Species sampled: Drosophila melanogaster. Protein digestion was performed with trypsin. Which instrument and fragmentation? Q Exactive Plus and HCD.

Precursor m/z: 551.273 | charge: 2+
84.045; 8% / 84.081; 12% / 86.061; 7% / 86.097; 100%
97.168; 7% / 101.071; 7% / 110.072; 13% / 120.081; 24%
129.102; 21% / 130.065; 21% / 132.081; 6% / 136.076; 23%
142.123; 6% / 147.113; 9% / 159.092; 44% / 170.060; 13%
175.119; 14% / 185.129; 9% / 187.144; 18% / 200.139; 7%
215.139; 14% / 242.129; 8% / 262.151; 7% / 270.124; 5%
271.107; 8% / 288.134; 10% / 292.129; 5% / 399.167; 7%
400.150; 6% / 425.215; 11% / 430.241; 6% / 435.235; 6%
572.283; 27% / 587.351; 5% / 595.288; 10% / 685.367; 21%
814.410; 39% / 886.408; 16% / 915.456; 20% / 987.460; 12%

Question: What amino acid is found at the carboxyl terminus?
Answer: That is arginine (R).

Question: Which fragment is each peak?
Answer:
- y(1), 175.119
- y(2), 262.151
- y(3), 425.215
- y(4), 572.283
- y(5), 685.367
- y(6), 814.410
- y(7), 915.456
- b(2), 288.134
- b(2)-H2O, 270.124
- b(3)-H2O, 399.167
- imm(E-H2O), 84.045
- imm(L/I), 86.097
- imm(F), 120.081
- imm(Y), 136.076
- imm(W), 159.092

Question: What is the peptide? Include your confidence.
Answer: WTEIFYSR
How sure: near certain
Next best: nothing close

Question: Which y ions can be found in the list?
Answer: y1, y2, y3, y4, y5, y6 and y7.

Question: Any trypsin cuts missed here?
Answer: There are none.

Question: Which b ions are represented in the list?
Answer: b2.

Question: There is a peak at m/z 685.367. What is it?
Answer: m/z: 685.367 | Ion: y(5) | Description: the last 5 residues (IFYSR), charge 1+